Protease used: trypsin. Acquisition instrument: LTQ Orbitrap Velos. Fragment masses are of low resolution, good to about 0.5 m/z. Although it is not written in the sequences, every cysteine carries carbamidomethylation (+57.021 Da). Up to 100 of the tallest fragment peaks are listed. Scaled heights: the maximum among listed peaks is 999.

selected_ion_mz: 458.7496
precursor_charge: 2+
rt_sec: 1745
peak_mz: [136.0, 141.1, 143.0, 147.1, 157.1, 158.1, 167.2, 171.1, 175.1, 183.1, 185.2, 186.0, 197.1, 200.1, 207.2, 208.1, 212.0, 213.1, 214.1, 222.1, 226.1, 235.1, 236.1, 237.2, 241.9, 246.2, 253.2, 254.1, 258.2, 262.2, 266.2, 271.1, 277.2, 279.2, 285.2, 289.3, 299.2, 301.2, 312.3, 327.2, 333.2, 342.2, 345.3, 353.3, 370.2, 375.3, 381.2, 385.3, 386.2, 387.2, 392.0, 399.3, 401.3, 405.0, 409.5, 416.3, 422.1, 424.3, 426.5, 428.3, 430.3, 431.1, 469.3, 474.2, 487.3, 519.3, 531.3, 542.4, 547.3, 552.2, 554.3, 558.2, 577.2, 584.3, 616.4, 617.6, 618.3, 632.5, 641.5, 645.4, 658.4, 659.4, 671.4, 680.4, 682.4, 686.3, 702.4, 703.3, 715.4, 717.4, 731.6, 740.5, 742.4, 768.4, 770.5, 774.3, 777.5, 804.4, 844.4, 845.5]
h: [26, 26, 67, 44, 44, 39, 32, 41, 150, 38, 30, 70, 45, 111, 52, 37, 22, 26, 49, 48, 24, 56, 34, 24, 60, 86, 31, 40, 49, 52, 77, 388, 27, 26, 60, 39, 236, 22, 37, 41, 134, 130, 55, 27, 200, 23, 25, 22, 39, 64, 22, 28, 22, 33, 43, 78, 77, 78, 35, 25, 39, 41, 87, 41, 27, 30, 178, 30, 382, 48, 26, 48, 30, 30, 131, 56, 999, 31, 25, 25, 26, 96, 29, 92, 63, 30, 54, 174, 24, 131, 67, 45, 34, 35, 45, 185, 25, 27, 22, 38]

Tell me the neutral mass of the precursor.
Evaluating 2 × (m/z − 1.00728) gives 915.485 Da.

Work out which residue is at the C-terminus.
Arginine (R).

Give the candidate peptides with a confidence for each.
1. AAGVAVDASR [99%]

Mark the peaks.
175.1 → y1
262.2 → y2
333.2 → y3
547.3 → y5
618.3 → y6
717.4 → y7
774.3 → y8
845.5 → y9
200.1 → b3
299.2 → b4
370.2 → b5
469.3 → b6
584.3 → b7
742.4 → b9
157.1 → y1-H2O
271.1 → a4
342.2 → a5

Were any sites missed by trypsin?
None present.